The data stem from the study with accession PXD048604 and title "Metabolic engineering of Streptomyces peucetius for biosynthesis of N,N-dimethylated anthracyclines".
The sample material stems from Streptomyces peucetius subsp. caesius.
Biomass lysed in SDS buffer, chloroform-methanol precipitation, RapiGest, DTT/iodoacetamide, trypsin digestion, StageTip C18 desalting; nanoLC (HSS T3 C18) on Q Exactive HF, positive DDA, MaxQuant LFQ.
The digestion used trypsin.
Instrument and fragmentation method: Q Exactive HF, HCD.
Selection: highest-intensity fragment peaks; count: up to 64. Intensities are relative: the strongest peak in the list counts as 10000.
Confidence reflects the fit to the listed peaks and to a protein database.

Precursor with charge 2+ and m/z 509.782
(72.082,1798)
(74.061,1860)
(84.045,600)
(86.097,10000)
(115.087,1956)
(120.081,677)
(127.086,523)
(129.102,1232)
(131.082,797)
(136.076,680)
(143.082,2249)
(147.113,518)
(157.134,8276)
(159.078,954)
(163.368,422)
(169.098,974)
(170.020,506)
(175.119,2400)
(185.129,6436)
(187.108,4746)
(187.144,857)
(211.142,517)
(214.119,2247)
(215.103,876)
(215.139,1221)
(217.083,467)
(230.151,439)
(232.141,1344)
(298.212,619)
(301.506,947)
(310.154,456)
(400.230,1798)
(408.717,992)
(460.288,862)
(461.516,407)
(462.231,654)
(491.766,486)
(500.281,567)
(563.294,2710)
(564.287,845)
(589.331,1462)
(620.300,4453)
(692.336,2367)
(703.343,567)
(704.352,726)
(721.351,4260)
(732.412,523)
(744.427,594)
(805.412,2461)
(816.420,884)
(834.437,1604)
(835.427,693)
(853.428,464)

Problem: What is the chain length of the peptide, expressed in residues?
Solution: It has 10 residues.

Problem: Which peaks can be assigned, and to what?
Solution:
175.119: y1 +R
232.141: y2 +G
462.231: y4 +TE
620.300: y6 +GT
721.351: y7 +T
834.437: y8 +L
185.129: b2 +AL
298.212: b3 +L
703.343: y7-H2O
816.420: y8-H2O
408.717: y8-H2O²⁺
157.134: a2
131.082: internal TG-CO
159.078: internal TG
187.144: internal LT-CO
215.139: internal LT
74.061: imm T
84.045: imm E-H2O
86.097: imm L/I

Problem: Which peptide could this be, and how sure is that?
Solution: ALLTGTTEGR (99%)
Likely co-fragmented peptide: AAALEYPQR, 2+, precursor 509.77. Ions: b2 143.082, b3 214.119, y3 400.230, y4 563.294, y5 692.336